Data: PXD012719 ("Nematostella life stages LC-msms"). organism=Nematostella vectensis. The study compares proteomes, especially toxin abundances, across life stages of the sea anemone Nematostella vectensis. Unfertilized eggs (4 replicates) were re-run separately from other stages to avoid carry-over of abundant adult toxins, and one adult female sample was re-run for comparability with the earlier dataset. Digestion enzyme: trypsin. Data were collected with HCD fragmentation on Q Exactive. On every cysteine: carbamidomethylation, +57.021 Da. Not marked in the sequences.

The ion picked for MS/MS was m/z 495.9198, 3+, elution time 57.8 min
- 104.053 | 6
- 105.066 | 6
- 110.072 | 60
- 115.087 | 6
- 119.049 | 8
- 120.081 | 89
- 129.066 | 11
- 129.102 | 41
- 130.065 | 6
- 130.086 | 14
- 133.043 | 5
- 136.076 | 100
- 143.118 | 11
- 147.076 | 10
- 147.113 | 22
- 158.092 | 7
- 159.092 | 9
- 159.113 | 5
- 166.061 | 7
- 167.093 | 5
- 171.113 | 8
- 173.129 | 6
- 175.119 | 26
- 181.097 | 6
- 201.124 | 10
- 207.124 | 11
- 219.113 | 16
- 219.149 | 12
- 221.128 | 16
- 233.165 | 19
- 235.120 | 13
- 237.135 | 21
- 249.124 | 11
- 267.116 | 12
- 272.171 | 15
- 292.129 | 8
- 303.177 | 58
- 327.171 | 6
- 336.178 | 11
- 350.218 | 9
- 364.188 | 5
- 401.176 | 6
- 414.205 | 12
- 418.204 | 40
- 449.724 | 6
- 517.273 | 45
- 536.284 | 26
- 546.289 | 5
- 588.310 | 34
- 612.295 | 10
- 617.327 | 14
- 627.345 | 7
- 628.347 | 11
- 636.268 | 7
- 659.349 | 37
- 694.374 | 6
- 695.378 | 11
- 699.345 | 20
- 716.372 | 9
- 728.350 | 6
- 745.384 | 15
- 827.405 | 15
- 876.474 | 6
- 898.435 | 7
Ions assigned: y1+ +R (175.119) | y3+ +GA (303.177) | y4+ +D (418.204) | y5+ +V (517.273) | y6+ +A (588.310) | y7+ +A (659.349) | b2+ +VH (237.135) | b3+ +L (350.218) | b5+ +GE (536.284) | b6+ +Y (699.345) | b7+ +Q (827.405) | b7++ (414.205) | b8+ +A (898.435) | b8++ (449.724) | y1-NH3+ (158.092) | y4-NH3+ (401.176) | int. GA (129.066) | int. LG-CO (143.118) | int. LG (171.113) | int. YQ (292.129) | immonium H (110.072) | immonium Y (136.076)
Possible peptides:
1. VHLGEYQAAVDGAR	0.99
Modifications: none
Formula: C64H100N20O21
Calculated mass: 1484.7372 Da
Matched intensity: 53%
Bonds covered: 10 of 13
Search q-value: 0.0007
Protein's organism: Nematostella vectensis
Measured neutral mass: 1484.738 Da
Order not shown by the fragments: V1-H2, G4-E5, G12-A13